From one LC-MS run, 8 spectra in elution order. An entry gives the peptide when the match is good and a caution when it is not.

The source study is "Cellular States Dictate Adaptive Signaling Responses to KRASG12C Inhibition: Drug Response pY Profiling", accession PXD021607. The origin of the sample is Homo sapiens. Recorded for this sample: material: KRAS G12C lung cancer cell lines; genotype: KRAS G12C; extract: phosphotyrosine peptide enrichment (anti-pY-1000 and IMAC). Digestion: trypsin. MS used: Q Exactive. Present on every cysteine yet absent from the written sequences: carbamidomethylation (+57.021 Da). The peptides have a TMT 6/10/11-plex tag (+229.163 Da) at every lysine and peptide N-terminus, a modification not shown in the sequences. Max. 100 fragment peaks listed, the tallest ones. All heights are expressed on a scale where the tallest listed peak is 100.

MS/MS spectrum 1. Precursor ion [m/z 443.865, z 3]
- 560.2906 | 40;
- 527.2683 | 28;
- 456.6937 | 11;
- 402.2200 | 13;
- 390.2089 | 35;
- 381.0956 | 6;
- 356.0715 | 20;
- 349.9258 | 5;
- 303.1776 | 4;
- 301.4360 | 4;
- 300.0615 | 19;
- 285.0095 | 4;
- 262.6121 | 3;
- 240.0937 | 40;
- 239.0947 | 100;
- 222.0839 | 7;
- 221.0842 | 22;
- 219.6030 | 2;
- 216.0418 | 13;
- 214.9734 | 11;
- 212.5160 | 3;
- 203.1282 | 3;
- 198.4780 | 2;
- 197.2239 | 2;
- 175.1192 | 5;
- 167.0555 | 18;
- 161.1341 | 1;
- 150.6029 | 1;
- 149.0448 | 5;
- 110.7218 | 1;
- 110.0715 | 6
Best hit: GDSAY[Phospho]HSQR (firm, 98%)
Mods: phosphorylation on Y5
What each peak is:
imm. H	110.0715
y1	175.1192
imm. Y(ph)	216.0418
y2	303.1776
y3	390.2089
b2	402.2200
y4	527.2683
b4	560.2906

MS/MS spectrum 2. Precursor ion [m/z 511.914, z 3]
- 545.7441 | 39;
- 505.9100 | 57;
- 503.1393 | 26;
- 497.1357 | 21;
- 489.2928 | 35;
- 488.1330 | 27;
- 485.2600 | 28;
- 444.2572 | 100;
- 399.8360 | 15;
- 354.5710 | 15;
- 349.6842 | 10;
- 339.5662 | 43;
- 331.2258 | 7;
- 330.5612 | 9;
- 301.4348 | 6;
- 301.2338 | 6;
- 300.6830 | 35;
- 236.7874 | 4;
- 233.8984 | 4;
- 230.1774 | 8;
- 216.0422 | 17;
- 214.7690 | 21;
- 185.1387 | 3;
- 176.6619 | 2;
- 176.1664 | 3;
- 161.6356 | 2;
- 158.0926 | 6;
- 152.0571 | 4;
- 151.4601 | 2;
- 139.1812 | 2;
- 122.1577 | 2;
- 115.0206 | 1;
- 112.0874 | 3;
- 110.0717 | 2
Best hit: TTGY[Phospho]SDRPTAR (tentative, 60%); alternatively TTGYS[Phospho]DRPTAR (speculative, 10%)
The site of the modification is ambiguous.
What each peak is for the leading candidate:
imm. R-NH3	112.0874
y1-NH3	158.0926
imm. Y(ph)	216.0422
y5^2+	300.6830
y6-NH3^2+	349.6842
y4	444.2572
b3	489.2928
prec-H2O^3+	505.9100
b7^2+	545.7441

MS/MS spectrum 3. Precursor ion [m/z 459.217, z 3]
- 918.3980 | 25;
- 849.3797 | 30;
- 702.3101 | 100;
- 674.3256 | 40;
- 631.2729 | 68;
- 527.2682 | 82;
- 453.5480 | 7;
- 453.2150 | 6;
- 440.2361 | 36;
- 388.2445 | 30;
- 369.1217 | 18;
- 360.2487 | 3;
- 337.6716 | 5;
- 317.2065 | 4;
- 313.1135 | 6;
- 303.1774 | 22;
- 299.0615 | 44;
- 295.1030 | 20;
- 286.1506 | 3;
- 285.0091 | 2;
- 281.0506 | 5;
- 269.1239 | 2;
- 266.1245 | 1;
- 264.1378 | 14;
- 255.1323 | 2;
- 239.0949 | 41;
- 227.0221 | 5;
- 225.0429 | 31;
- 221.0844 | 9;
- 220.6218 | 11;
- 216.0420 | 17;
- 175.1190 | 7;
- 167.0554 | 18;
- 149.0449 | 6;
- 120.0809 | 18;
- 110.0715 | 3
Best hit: SAY[Phospho]AFSHQR (firm, 99%)
Mods: phosphorylation on Y3
What each peak is:
imm. H	110.0715
imm. F	120.0809
y1	175.1190
imm. Y(ph)	216.0420
y3^2+	220.6218
y4-H2O^2+	255.1323
y4^2+	264.1378
internal HQ	266.1245
y2-NH3	286.1506
y2	303.1774
y5^2+	337.6716
a2	360.2487
y3	440.2361
prec-H2O^3+	453.2150
prec-H2O^3+ iso1	453.5480
y4	527.2682
b3	631.2729
b4	702.3101
b5	849.3797
b6-H2O	918.3980

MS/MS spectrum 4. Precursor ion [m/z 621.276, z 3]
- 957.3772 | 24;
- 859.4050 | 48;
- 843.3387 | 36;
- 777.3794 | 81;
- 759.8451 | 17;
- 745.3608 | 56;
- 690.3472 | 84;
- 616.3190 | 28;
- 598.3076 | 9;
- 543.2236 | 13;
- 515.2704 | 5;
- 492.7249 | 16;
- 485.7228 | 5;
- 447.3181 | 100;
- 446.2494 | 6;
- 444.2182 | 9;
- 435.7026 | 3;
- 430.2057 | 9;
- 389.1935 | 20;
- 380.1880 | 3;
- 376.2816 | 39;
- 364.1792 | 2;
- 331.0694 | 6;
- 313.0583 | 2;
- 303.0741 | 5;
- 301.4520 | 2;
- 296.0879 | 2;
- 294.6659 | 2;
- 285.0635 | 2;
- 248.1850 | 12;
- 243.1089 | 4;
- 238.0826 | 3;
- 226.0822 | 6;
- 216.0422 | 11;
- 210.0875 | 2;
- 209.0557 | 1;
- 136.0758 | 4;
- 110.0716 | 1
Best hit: SES[Phospho]TENQSY[Phospho]AK (fair, 70%); alternatively SEST[Phospho]ENQSY[Phospho]AK (speculative, 20%)
The site of the modification is ambiguous.
What each peak is for the leading candidate:
imm. Y	136.0758
imm. Y(ph)	216.0422
internal NQ	243.1089
internal SY[Phospho]-CO	303.0741
internal SY[Phospho]-H2O	313.0583
internal SY[Phospho]	331.0694
y1	376.2816
y4-H2O^2+	380.1880
y4^2+	389.1935
y5-H2O^2+	444.2182
b2	446.2494
y2	447.3181
b3-H3PO4	515.2704
b4-H3PO4	616.3190
y3	690.3472
b5-H3PO4	745.3608
y4	777.3794
b5	843.3387
b6-H3PO4	859.4050
b6	957.3772

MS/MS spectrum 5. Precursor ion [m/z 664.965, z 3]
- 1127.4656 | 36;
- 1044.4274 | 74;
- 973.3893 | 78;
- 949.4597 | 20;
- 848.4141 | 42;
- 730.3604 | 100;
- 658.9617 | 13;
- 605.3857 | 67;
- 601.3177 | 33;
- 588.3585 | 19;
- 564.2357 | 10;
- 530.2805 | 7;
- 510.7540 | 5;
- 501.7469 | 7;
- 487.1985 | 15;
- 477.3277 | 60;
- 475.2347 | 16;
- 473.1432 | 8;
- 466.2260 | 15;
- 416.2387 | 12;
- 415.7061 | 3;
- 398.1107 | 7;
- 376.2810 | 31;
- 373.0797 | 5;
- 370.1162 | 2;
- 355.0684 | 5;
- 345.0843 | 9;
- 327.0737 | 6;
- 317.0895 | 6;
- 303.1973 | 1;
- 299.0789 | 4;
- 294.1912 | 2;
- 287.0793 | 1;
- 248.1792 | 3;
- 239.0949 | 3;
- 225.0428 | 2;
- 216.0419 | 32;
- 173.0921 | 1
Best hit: ADGGAEY[Phospho]ATY[Phospho]QTK (firm, 98%)
Mods: phosphorylation on Y7 and phosphorylation on Y10
What each peak is:
internal AT	173.0921
imm. Y(ph)	216.0419
y3-H2O^2+	294.1912
y3^2+	303.1973
internal TY[Phospho]-CO	317.0895
internal TY[Phospho]-H2O	327.0737
internal TY[Phospho]	345.0843
internal EY[Phospho]-H2O	355.0684
internal EY[Phospho]	373.0797
y1	376.2810
y4-H2O^2+	415.7061
b2	416.2387
y5-H2O^2+	466.2260
internal TY[Phospho]Q	473.1432
y5^2+	475.2347
y2	477.3277
y6-H2O^2+	501.7469
y6^2+	510.7540
b4	530.2805
y3-NH3	588.3585
b5	601.3177
y3	605.3857
prec-H2O^3+	658.9617
b6	730.3604
y4	848.4141
y5	949.4597
b7	973.3893
b8	1044.4274
b9-H2O	1127.4656

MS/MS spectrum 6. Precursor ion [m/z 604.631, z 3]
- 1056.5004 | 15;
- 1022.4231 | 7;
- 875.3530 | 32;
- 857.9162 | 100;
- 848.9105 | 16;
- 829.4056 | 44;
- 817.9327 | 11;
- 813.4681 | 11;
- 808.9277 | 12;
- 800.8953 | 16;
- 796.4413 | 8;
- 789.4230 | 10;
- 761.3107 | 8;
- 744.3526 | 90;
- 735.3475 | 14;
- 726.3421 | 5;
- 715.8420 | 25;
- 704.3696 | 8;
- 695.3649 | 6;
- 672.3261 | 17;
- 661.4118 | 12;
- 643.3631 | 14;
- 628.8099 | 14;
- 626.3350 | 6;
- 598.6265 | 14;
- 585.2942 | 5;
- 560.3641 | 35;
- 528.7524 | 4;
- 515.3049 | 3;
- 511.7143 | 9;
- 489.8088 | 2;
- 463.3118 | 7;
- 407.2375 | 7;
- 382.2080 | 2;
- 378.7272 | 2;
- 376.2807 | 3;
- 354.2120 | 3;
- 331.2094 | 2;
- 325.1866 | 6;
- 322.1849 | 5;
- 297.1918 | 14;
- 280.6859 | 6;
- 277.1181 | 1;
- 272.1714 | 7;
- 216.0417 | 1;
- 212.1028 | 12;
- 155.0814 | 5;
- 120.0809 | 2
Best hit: Y[Phospho]SSGGNFETPSK (good, 90%)
Mods: phosphorylation on Y1
What each peak is:
imm. F	120.0809
imm. Y(ph)	216.0417
y3-NH3^2+	272.1714
y3^2+	280.6859
y4^2+	331.2094
y1	376.2807
y2	463.3118
y3	560.3641
prec-H2O^3+	598.6265
y4	661.4118
b5	761.3107
b6	875.3530
b7	1022.4231

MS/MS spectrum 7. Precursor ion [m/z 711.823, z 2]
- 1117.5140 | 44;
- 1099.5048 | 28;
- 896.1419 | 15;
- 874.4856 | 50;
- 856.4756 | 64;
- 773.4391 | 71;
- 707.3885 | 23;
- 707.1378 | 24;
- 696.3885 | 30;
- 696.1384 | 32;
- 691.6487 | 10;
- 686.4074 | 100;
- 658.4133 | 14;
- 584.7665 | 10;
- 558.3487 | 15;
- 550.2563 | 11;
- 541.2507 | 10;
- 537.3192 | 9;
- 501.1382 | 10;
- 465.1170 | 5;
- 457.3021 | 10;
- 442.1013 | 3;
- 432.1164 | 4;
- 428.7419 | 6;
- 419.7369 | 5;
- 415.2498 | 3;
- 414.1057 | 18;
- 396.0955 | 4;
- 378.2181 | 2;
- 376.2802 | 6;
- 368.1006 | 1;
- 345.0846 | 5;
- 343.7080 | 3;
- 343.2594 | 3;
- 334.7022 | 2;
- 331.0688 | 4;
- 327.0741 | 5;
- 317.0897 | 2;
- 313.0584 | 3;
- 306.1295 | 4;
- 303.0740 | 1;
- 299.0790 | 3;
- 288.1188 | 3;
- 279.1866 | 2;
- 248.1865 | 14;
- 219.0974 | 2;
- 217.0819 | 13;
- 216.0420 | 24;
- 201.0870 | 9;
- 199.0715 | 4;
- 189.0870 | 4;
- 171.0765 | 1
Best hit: LNTQSTY[Phospho]SEA (firm, 98%)
Mods: phosphorylation on Y7
What each peak is:
internal ST-H2O	171.0765
internal ST	189.0870
internal SE-H2O	199.0715
y2-H2O	201.0870
imm. Y(ph)	216.0420
internal SE	217.0819
y2	219.0974
y3-H2O	288.1188
internal Y[Phospho]S-CO	303.0740
y3	306.1295
internal Y[Phospho]S-H2O	313.0584
internal TY[Phospho]-CO	317.0897
internal TY[Phospho]-H2O	327.0741
internal Y[Phospho]S	331.0688
b1	343.2594
internal TY[Phospho]	345.0846
internal STY[Phospho]-H2O	414.1057
internal STY[Phospho]	432.1164
b2	457.3021
b3	558.3487
a4	658.4133
b4	686.4074
b5	773.4391
b6-H2O	856.4756
b6	874.4856
b7-H2O	1099.5048
b7	1117.5140

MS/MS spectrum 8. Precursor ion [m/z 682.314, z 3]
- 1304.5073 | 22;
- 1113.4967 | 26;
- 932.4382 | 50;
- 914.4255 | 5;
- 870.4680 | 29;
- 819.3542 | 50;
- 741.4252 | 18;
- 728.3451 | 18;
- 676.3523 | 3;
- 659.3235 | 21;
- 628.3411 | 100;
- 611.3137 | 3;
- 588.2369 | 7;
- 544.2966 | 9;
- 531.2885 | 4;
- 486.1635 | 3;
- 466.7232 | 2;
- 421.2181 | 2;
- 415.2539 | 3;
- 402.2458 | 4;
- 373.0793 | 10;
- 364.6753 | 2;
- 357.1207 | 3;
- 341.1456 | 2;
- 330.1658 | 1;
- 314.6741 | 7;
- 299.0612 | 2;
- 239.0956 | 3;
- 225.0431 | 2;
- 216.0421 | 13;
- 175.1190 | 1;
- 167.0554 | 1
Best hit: NAEDCLY[Phospho]ELPENIR (firm, 99%)
Mods: phosphorylation on Y7
What each peak is:
y1	175.1190
imm. Y(ph)	216.0421
y5^2+	314.6741
internal PEN	341.1456
internal LY[Phospho]	357.1207
internal Y[Phospho]E	373.0793
y3	402.2458
b2	415.2539
internal LY[Phospho]E	486.1635
y4	531.2885
b3	544.2966
y5-NH3	611.3137
y5	628.3411
b4	659.3235
y6	741.4252
b5	819.3542
y7	870.4680
b6-H2O	914.4255
b6	932.4382
y8	1113.4967
b8	1304.5073